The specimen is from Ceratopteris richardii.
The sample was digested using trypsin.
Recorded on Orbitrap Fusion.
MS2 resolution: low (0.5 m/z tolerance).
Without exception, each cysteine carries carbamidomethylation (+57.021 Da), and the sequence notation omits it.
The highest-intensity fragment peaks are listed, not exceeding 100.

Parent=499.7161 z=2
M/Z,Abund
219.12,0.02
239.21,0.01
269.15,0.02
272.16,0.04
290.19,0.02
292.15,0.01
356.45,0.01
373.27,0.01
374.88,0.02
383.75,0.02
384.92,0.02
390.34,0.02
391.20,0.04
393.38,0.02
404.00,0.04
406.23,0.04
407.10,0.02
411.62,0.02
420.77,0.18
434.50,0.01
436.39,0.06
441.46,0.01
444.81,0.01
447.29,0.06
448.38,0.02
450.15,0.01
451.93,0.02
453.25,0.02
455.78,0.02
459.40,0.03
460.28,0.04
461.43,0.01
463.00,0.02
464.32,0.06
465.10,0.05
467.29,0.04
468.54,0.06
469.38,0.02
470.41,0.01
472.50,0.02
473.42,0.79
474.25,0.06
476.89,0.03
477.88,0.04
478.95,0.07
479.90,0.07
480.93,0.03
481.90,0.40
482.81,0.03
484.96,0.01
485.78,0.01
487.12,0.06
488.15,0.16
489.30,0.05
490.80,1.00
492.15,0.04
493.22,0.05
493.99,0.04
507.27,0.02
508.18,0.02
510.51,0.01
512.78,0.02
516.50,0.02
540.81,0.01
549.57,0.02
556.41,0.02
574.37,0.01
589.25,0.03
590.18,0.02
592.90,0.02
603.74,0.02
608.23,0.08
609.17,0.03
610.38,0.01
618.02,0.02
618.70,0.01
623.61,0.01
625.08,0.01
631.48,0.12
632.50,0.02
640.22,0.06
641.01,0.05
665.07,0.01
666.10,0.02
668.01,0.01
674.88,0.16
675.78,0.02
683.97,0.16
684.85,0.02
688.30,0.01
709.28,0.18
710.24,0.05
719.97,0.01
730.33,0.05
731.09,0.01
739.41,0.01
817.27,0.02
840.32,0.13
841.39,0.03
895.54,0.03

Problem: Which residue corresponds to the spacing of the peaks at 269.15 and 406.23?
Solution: The residue mass of histidine (H) is 137.06, which matches the gap of 137.08.

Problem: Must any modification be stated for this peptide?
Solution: Nope.

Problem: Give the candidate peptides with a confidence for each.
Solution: GTMTTTHSY - 99%

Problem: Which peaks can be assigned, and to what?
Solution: 269.15 [y2+] | 272.16 [b3-H2O+] | 391.20 [b4+] | 406.23 [y3+] | 420.77 [y7++] | 490.80 [precursor-H2O++] | 492.15 [b5+] | 507.27 [y4+] | 608.23 [y5+] | 609.17 [y5+ iso1] | 709.28 [y6+] | 710.24 [y6+ iso1] | 730.33 [b7+] | 817.27 [b8+] | 840.32 [y7+] | 841.39 [y7+ iso1]

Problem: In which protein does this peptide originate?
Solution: Glyceraldehyde-3-phosphate dehydrogenase (KP509_32G068400, A0A8T2QUK8), residues 243 to 251; number of other genes with the same peptide: 2.

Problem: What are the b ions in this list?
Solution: b4, b5, b7 and b8.

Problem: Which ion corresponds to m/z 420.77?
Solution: m/z 420.77 = y7++; the last 7 residues (MTTTHSY), charge 2+.